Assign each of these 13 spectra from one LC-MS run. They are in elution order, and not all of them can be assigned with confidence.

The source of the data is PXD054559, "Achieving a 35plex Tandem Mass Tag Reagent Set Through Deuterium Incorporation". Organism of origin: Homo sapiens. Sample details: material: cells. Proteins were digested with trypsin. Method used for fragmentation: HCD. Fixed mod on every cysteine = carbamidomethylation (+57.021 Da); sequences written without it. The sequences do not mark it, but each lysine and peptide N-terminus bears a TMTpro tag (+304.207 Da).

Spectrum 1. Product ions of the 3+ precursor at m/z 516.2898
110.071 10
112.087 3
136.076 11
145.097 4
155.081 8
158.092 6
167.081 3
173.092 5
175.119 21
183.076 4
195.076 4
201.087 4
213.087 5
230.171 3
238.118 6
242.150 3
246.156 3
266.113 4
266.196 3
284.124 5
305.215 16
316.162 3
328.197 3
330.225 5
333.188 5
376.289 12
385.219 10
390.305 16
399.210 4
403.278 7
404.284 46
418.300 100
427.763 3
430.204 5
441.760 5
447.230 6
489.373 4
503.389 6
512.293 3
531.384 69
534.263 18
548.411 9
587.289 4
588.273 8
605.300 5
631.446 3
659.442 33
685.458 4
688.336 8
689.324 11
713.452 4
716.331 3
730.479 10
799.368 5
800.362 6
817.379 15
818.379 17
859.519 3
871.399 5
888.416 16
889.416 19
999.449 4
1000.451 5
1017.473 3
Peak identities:
- 175.119: y1
- 246.156: y2
- 333.188: y3
- 447.230: y4
- 534.263: y5
- 605.300: y6
- 688.336: y7
- 817.379: y8
- 888.416: y9
- 418.300: b1
- 531.384: b2
- 659.442: b3
- 730.479: b4
- 859.519: b5
- 158.092: y1-NH3
- 316.162: y3-NH3
- 430.204: y4-NH3
- 587.289: y6-H2O
- 588.273: y6-NH3
- 799.368: y8-H2O
- 999.449: y10-NH3
- 713.452: b4-NH3
- 390.305: a1
- 503.389: a2
- 631.446: a3
- 155.081: int. T[Dehydrated]A
- 173.092: int. AE-CO
- 183.076: int. AE-H2O
- 195.076: int. ET[Dehydrated]-H2O
- 201.087: int. AE
- 213.087: int. ET[Dehydrated]
- 242.150: int. LQ
- 266.113: int. AET[Dehydrated]-H2O
- 284.124: int. AET[Dehydrated]
- 112.087: imm R-NH3
- 305.215: tag ion
Sequence: LLQAET[Dehydrated]ASNSAR
Confidence: very likely, 90%
Modifications: dehydration on T6; Mass error: +2.6 ppm; Bonds covered: 11 of 11; Measured neutral mass: 1545.848 Da; Stretches of unproven order: none

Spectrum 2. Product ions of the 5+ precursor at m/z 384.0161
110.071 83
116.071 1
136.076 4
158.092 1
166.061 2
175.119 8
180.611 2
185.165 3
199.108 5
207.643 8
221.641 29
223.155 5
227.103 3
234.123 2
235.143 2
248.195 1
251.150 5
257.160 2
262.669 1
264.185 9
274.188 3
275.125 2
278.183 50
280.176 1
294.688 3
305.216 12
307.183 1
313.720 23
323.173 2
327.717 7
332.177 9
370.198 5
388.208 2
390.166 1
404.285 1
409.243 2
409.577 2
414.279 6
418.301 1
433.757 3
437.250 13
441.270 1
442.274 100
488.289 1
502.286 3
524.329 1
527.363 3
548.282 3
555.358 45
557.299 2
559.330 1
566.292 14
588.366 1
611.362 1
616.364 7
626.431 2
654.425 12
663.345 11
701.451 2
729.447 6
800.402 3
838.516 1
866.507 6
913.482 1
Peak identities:
- 175.119: y1
- 274.188: y2
- 437.250: y3
- 566.292: y4
- 663.345: y5
- 332.177: y5^2
- 800.402: y6
- 913.482: y7
- 418.301: b1
- 616.364: b3
- 729.447: b4
- 866.507: b5
- 433.757: b5^2
- 502.286: b6^2
- 158.092: y1-NH3
- 257.160: y2-NH3
- 548.282: y4-H2O
- 323.173: y5-H2O^2
- 588.366: a3
- 701.451: a4
- 838.516: a5
- 388.208: int. IHH
- 390.166: int. PEY
- 110.071: imm H
- 136.076: imm Y
- 305.216: tag ion
Sequence: LS[Dehydrated]EIHHLHPEYVR
Confidence: toss-up, 55%
Alternatives: LSE[Dehydrated]IHHLHPEYVR, long shot, 35%
These differ only in where the modification sits.
Measured neutral mass: 1915.044 Da

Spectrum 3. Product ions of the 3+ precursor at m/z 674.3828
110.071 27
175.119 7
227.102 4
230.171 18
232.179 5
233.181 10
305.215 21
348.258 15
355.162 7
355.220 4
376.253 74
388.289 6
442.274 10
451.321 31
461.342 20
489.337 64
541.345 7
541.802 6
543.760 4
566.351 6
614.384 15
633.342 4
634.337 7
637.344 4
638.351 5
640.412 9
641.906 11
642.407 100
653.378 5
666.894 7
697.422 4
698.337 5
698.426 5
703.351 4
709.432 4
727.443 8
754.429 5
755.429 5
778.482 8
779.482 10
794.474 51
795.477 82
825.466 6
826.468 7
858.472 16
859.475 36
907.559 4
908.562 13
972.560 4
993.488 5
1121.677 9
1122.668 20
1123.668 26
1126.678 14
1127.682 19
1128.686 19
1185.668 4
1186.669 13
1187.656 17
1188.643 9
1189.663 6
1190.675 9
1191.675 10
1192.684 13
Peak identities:
- 451.321: y1
- 566.351: y2
- 653.378: y3
- 754.429: y4
- 825.466: y5
- 442.274: b1
- 541.345: b2
- 640.412: b3
- 727.443: b4
- 709.432: b4-H2O
- 355.220: b4-H2O^2
- 110.071: imm H
- 305.215: tag ion
- 755.429: y4 13C
- 826.468: y5 13C
Sequence: HVVSPEQ[Deamidated]IATSDK via the M+1 peak
Confidence: toss-up, 60%
Alternatives: HVVSPEQIATSDK via the M+2 peak, long shot, 30%
Either deamidation, or the instrument picked a heavier isotope.
Measured neutral mass: 2020.127 Da (M+1 peak)

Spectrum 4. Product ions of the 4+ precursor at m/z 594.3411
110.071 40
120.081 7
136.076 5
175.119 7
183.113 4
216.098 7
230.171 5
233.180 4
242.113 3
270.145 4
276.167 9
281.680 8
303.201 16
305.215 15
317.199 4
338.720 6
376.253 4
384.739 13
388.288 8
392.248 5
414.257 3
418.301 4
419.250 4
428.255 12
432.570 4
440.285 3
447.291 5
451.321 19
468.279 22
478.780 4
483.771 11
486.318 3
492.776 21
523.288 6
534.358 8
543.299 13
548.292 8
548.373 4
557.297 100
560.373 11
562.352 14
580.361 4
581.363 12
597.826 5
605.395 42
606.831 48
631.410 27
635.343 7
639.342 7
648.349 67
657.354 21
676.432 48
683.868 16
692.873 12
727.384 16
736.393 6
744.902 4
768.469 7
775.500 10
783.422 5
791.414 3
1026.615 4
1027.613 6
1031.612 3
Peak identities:
- 451.321: y1
- 534.358: y2
- 605.395: y3
- 303.201: y3^2
- 676.432: y4
- 338.720: y4^2
- 775.500: y5
- 376.253: b1
- 447.291: b2
- 560.373: b3
- 631.410: b4
- 768.469: b5
- 384.739: b5^2
- 428.255: b6^2
- 492.776: b7^2
- 557.297: b8^2
- 606.831: b9^2
- 657.354: b10^2
- 692.873: b11^2
- 736.393: b12^2
- 419.250: b6-H2O^2
- 483.771: b7-H2O^2
- 548.292: b8-H2O^2
- 597.826: b9-H2O^2
- 648.349: b10-H2O^2
- 683.868: b11-H2O^2
- 727.384: b12-H2O^2
- 791.414: b13-H2O^2
- 216.098: int. SQ
- 110.071: imm H
- 305.215: tag ion
Sequence: AALAHSEEVTASQVAAT[Dehydrated]K
Confidence: very likely, 90%
Modifications: dehydration on T17; Mass error: +8.6 ppm; Bonds covered: 17 of 17; Measured neutral mass: 2373.335 Da; Stretches of unproven order: none

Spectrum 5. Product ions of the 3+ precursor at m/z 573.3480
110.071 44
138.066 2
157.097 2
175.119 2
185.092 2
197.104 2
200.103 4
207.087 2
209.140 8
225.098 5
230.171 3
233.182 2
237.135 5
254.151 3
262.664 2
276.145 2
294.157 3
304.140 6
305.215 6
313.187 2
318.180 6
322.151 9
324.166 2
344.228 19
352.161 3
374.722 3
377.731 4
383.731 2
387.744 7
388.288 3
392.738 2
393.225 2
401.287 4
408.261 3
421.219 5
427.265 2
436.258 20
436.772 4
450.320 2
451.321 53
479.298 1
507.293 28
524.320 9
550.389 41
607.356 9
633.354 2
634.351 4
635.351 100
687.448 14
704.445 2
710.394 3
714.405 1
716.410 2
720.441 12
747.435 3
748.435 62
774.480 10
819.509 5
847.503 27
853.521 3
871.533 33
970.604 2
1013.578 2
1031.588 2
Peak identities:
- 451.321: y1
- 550.389: y2
- 687.448: y3
- 344.228: y3^2
- 774.480: y4
- 387.744: y4^2
- 871.533: y5
- 970.604: y6
- 436.258: b1
- 507.293: b2
- 635.351: b3
- 748.435: b4
- 847.503: b5
- 1031.588: b7
- 853.521: y5-H2O
- 427.265: y5-H2O^2
- 1013.578: b7-H2O
- 408.261: a1
- 479.298: a2
- 607.356: a3
- 720.441: a4
- 819.509: a5
- 157.097: int. PS-CO
- 185.092: int. PS
- 197.104: int. SH-CO
- 200.103: int. AQ
- 207.087: int. SH-H2O
- 209.140: int. HV-CO
- 225.098: int. SH
- 237.135: int. HV
- 304.140: int. PSH-H2O
- 313.187: int. AQL
- 322.151: int. PSH
- 324.166: int. SHV
- 421.219: int. VPSH
- 110.071: imm H
- 305.215: tag ion
Sequence: MAQLVPSHVK
Confidence: near certain, 99%
Modifications: only the fixed ones; Mass error: +0.9 ppm; Bonds covered: 9 of 9; Measured neutral mass: 1717.022 Da; Peptide ends: one end was not made by the enzyme; Stretches of unproven order: none

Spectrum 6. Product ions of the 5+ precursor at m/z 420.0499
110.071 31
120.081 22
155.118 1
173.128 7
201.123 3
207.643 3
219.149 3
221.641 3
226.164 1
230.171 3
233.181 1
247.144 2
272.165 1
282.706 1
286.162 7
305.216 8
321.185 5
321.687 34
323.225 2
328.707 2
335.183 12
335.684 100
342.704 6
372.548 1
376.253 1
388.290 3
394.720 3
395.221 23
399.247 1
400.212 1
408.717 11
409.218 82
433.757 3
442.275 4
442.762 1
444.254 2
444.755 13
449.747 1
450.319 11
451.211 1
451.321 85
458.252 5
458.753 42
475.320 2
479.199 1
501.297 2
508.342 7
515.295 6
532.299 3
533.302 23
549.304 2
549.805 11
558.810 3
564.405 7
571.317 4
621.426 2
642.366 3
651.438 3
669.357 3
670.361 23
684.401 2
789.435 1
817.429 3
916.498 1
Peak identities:
- 451.321: y1
- 226.164: y1^2
- 508.342: y2
- 621.426: y3
- 442.275: b1
- 221.641: b1^2
- 571.317: b2
- 286.162: b2^2
- 684.401: b3
- 342.704: b3^2
- 399.247: b4^2
- 442.762: b5^2
- 549.304: b13^3
- 433.757: b5-H2O^2
- 110.071: imm H
- 305.216: tag ion
Sequence: HELLSLAS[Dehydrated]SNHLGK
Confidence: long shot, 30%
Alternatives: HELLSLASS[Dehydrated]NHLGK, long shot, 30%; HELLS[Dehydrated]LASSNHLGK, long shot, 30%
These differ only in where the modification sits.
Measured neutral mass: 2095.213 Da

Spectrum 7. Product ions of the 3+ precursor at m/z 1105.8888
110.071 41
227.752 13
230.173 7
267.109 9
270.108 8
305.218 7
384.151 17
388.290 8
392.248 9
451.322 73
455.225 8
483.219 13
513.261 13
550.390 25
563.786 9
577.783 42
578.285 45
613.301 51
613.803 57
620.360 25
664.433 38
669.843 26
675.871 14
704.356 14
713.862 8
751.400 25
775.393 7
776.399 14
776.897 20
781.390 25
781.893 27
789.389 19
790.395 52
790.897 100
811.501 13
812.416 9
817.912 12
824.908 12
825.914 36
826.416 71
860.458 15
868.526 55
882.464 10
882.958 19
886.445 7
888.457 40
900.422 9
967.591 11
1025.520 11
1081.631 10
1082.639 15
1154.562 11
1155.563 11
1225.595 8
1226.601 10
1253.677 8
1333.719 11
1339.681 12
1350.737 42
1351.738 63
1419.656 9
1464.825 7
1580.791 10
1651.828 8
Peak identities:
- 451.322: y1
- 812.416: y4
- 1154.562: b7
- 1225.595: b8
- 1580.791: b11
- 305.218: tag ion
- 1155.563: b7 13C
- 1226.601: b8 13C
Sequence: EDELYEAAIIETN[Deamidated]CIYRLMDDK via the M+2 peak
Confidence: toss-up, 50%
Alternatives: EDELYEAAIIETNCIYRLMDDK via the M+3 peak, long shot, 10%
Either deamidation, or the instrument picked a heavier isotope.
Measured neutral mass: 3314.645 Da (M+2 peak)

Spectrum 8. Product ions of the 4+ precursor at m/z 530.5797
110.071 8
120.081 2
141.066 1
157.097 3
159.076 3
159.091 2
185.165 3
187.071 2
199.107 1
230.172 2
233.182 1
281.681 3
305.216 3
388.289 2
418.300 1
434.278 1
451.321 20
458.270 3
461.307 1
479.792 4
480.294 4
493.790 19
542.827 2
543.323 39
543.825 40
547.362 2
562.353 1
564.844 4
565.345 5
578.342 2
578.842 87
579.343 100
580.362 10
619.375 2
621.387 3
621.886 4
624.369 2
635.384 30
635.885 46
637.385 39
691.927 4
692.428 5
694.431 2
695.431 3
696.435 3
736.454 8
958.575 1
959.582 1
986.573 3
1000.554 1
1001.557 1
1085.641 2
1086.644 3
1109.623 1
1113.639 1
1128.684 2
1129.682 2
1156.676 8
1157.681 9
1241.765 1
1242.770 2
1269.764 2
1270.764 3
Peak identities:
- 451.321: y1
- 580.362: y2
- 637.385: y3
- 736.454: y4
- 695.431: y11^2
- 458.270: b6^2
- 986.573: b7
- 493.790: b7^2
- 1085.641: b8
- 543.323: b8^2
- 1156.676: b9
- 578.842: b9^2
- 1269.764: b10
- 635.384: b10^2
- 691.927: b11^2
- 562.353: y2-H2O
- 281.681: y2-H2O^2
- 619.375: y3-H2O
- 958.575: a7
- 1128.684: a9
- 1241.765: a10
- 141.066: int. SA-H2O
- 157.097: int. GV
- 159.076: int. SA
- 187.071: int. GE
- 305.216: tag ion
- 543.825: b8^2 13C
- 579.343: b9^2 13C
- 635.885: b10^2 13C
- 692.428: b11^2 13C
- 959.582: a7 13C
- 1086.644: b8 13C
- 1129.682: a9 13C
- 1157.681: b9 13C
- 1242.770: a10 13C
- 1270.764: b10 13C
Sequence: RPNGVSAVALLVGEK via the M+1 peak
Confidence: near certain, 99%
Modifications: only the fixed ones; Bonds covered: 10 of 14; Measured neutral mass: 2118.290 Da (M+1 peak); Stretches of unproven order: R1-G4, V5-S6

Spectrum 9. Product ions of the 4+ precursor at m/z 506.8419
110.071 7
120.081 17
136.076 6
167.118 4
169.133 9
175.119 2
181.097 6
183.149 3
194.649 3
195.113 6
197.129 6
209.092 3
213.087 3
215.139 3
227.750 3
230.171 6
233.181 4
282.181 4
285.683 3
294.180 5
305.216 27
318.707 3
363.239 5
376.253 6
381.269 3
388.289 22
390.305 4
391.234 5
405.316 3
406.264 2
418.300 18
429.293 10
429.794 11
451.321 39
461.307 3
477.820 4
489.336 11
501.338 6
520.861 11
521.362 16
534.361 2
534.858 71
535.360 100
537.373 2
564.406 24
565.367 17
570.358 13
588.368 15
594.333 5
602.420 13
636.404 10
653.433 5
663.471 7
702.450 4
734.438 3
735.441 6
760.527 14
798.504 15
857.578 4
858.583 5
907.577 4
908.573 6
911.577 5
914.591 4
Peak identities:
- 451.321: y1
- 564.406: y2
- 663.471: y3
- 760.527: y4
- 857.578: y5
- 429.293: y5^2
- 477.820: y6^2
- 418.300: b1
- 565.367: b2
- 636.404: b3
- 534.858: b4^2
- 390.305: a1
- 537.373: a2
- 294.180: int. PPV
- 391.234: int. PPPV
- 120.081: imm F
- 305.216: tag ion
- 429.794: y5^2 13C
- 535.360: b4^2 13C
- 858.583: y5 13C
Sequence: LFAKPPPVIK via the M+2 peak
Confidence: near certain, 99%
Modifications: only the fixed ones; Bonds covered: 9 of 9; Measured neutral mass: 2023.338 Da (M+2 peak); Stretches of unproven order: none

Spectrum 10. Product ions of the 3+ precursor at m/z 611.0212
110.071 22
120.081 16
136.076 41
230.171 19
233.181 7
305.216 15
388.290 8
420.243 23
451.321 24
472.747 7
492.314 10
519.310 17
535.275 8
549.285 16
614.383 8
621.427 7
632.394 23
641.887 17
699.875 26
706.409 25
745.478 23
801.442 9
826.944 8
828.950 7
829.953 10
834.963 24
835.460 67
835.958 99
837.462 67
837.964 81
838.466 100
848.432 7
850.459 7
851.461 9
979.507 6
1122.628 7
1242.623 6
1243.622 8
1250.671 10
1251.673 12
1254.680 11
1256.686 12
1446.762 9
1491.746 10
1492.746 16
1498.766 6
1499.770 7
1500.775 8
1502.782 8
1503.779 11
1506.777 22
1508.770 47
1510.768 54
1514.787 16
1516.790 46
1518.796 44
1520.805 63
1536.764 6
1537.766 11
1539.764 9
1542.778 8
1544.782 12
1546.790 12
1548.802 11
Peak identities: no assignments
Sequence: no reliable match
Measured neutral mass: 1830.042 Da

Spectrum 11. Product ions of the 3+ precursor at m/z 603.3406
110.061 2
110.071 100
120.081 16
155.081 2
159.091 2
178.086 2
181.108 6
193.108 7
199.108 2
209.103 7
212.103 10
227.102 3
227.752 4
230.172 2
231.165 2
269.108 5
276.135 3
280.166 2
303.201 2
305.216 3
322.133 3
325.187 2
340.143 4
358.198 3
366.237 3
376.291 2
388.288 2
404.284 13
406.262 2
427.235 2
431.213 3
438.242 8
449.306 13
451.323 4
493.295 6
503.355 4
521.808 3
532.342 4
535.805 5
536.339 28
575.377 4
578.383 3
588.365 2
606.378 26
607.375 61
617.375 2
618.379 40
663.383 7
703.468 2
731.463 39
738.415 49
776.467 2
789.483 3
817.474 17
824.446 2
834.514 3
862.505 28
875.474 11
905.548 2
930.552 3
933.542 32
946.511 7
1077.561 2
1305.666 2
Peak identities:
- 451.323: y1
- 738.415: y4
- 875.474: y5
- 438.242: y5^2
- 946.511: y6
- 1077.561: y7
- 1305.666: y9
- 404.284: b1
- 503.355: b2
- 618.379: b3
- 731.463: b4
- 862.505: b5
- 933.542: b6
- 535.805: b7^2
- 376.291: a1
- 703.468: a4
- 834.514: a5
- 905.548: a6
- 181.108: int. AH-CO
- 209.103: int. AH
- 340.143: int. MAH
- 110.071: imm H
- 305.216: tag ion
Sequence: VVDLMAHM[Oxidation]AS[Dehydrated]K
Confidence: very likely, 90%
Modifications: oxidation on M8 and dehydration on S10; Mass error: +1.0 ppm; Bonds covered: 8 of 10; Measured neutral mass: 1807.000 Da; Stretches of unproven order: M8-S10

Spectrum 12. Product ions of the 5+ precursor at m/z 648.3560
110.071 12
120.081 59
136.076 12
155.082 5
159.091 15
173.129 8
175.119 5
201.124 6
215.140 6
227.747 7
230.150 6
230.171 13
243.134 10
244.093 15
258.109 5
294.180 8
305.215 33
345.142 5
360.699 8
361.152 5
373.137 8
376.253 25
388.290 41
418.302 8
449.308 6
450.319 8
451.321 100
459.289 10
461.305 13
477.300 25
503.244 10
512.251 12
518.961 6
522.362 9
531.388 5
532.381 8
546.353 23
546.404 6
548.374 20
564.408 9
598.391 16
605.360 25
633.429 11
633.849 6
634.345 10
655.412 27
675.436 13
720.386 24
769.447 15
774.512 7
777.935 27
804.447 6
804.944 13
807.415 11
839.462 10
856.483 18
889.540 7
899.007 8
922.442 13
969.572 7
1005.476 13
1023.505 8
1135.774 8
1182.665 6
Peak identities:
- 451.321: y1
- 598.391: y2
- 655.412: y3
- 769.447: y4
- 856.483: y5
- 969.572: y6
- 376.253: b1
- 477.300: b2
- 605.360: b3
- 720.386: b4
- 807.415: b5
- 922.442: b6
- 1023.505: b7
- 777.935: b9^2
- 899.007: b11^2
- 839.462: y5-NH3
- 459.289: b2-H2O
- 1005.476: b7-H2O
- 449.308: a2
- 173.129: int. TV-CO
- 201.124: int. TV
- 215.140: int. LE-CO
- 243.134: int. LE
- 244.093: int. QD
- 258.109: int. QE
- 345.142: int. TQD
- 373.137: int. DQE
- 532.381: int. VK
- 633.429: int. TVK
- 675.436: int. KLE
- 774.512: int. VKLE
- 120.081: imm F
- 305.215: tag ion
Sequence: ATQDSDTVKLEVDQELSNGFK via the M+1 peak
Confidence: near certain, 98%
Modifications: only the fixed ones; Bonds covered: 15 of 20; Measured neutral mass: 3236.744 Da (M+1 peak); Stretches of unproven order: V8-K9, L10-E11, V12-E15

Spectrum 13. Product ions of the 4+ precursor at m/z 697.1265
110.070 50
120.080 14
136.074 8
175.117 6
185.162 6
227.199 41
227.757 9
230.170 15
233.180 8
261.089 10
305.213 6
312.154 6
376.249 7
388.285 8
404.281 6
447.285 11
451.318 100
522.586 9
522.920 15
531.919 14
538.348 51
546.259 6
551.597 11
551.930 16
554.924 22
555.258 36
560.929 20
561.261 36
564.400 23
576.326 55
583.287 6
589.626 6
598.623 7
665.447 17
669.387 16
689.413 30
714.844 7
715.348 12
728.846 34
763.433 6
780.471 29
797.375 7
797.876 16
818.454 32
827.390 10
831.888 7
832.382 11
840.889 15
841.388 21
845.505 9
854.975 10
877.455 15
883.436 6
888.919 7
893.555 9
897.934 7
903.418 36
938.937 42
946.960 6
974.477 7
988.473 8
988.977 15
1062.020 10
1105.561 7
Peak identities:
- 451.318: y1
- 564.400: y2
- 665.447: y3
- 780.471: y4
- 893.555: y5
- 376.249: b1
- 447.285: b2
- 576.326: b3
- 689.413: b4
- 818.454: b5
- 797.375: b11^2
- 840.889: b12^2
- 946.960: b14^2
- 831.888: b12-H2O^2
- 832.382: b12-NH3^2
- 888.919: b13-NH3^2
- 110.070: imm H
- 305.213: tag ion
- 841.388: b12^2 13C
Sequence: AAELEMELNEHSLVIDTLK plus a sodium ion in place of a proton (+21.982 Da), site not determined
Confidence: very likely, 90%
Measured neutral mass: 2784.477 Da